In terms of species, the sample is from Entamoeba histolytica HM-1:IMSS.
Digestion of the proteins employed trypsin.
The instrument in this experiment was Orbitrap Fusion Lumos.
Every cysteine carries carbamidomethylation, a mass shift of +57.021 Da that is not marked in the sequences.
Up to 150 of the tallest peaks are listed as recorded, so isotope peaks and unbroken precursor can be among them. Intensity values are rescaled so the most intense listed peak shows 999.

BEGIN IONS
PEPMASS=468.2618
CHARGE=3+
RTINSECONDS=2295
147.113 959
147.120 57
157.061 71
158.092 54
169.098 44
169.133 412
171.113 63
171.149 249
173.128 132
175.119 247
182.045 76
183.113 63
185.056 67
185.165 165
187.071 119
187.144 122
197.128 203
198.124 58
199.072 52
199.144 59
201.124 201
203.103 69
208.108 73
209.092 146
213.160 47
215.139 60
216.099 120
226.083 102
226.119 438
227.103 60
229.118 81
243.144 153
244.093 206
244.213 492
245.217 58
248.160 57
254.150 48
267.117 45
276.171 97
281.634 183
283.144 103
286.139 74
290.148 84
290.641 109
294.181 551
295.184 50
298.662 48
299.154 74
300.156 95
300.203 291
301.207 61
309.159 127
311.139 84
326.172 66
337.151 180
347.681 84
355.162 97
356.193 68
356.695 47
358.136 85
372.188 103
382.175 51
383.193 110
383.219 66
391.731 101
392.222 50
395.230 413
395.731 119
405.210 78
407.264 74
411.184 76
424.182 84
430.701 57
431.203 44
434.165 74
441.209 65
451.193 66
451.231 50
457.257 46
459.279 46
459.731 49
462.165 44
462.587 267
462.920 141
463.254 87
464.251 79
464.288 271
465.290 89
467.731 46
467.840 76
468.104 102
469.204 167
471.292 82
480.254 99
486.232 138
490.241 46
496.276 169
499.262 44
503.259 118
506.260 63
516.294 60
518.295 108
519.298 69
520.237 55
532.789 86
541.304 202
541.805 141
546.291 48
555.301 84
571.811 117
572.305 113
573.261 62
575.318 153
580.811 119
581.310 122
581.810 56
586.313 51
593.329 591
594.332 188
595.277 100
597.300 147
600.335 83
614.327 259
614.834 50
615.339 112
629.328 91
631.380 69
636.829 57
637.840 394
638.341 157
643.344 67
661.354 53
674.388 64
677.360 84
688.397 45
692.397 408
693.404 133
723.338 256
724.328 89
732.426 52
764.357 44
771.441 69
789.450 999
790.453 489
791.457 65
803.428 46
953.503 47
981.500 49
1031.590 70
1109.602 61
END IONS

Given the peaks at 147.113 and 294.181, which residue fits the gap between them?
The spacing of 147.068 matches phenylalanine (F), whose residue mass is 147.068.

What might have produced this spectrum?
KNENKPVEGLFK
Probability: 99%

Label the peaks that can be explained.
y1 (147.113); y2 (294.181); y3 (407.264); y4 (464.288); y5 (593.329); y6 (692.397); y7 (789.450); y7^2 (395.230); y8^2 (459.279); y9 (1031.590); y9^2 (516.294); y11^2 (637.840); b2 (243.144); b3 (372.188); b4 (486.232); b5 (614.327); b6^2 (356.193); b10 (1109.602); b10^2 (555.301); y2-H2O (276.171); y5-H2O (575.318); y6-H2O (674.388); y7-H2O (771.441); y10-H2O^2 (571.811); y10-NH3^2 (572.305); y11-NH3^2 (629.328); b2-NH3 (226.119); b3-NH3 (355.162); b5-NH3 (597.300); b5-H2O^2 (298.662); b5-NH3^2 (299.154); b6-NH3^2 (347.681); b9-NH3^2 (490.241); b10-H2O^2 (546.291); parent-NH3^3 (462.587); int(PV-CO) (169.133); int(GL) (171.113); int(EG) (187.071); int(PV) (197.128); int(VE-CO) (201.124); int(NE-CO) (216.099); int(NE-H2O) (226.083); int(VE) (229.118); int(NE) (244.093); int(VEG) (286.139); int(EGL) (300.156); int(PVE) (326.172); int(NEN) (358.136); int(PVEG) (383.193); int(PVEGL) (496.276); int(PVEGLF) (643.344); y2+i (295.184); b6^2+i (356.695); y7^2+i (395.731); parent-NH3^3+i (462.920); parent-NH3^3+2i (463.254); y4+i (465.290); y5+i (594.332); y11^2+i (638.341); y6+i (693.404); y7+i (790.453); y7+2i (791.457)

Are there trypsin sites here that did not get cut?
1 missed: after K1.

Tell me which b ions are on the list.
b2, b3, b4, b5, b6 and b10.